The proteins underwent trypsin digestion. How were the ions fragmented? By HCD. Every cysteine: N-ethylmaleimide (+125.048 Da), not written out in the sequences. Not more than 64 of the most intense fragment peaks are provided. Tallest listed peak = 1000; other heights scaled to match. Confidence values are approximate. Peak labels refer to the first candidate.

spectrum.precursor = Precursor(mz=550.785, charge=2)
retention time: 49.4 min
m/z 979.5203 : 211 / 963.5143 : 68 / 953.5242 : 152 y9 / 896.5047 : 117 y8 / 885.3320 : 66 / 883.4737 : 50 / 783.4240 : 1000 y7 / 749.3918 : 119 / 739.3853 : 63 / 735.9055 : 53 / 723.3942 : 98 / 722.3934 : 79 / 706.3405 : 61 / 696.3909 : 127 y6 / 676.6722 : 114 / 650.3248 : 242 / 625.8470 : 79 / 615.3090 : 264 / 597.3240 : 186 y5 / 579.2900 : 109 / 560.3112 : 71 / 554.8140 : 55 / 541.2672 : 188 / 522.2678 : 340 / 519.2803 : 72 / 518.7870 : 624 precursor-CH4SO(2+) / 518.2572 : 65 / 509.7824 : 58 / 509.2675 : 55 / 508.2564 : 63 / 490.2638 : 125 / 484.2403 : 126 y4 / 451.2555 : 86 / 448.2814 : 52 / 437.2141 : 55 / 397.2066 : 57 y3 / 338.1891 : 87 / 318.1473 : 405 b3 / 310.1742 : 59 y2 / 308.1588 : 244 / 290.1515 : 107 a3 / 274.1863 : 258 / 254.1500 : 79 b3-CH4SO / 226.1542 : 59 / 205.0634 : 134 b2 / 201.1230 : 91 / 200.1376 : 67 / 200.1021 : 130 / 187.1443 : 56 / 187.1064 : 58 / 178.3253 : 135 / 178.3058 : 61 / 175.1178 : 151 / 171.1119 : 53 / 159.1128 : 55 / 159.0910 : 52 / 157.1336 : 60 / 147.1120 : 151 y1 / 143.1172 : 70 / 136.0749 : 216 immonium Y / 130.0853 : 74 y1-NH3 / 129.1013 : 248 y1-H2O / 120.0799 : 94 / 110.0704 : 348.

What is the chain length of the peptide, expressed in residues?
A total of 10 residues.

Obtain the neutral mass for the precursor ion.
Taking the proton mass 1.00728 off the m/z and then multiplying by 2 gives 1099.555 Da.

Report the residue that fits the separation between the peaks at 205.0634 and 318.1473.
Here the gap is 113.0839, a match for leucine or isoleucine (L/I) with its residue mass of 113.0841.

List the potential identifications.
#1 M[Oxidation]GISVLSSYK (prob. 99%)

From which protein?
Glutamate synthase [NADH] (Rt10032_c02g0635, A0A511K8D7, Rhodotorula toruloides), residues 818 to 827 (not unique: other genes encoding it, 2).

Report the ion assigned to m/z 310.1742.
That's y2 at m/z 310.1742, in other words the last 2 residues (YK), charge 1+.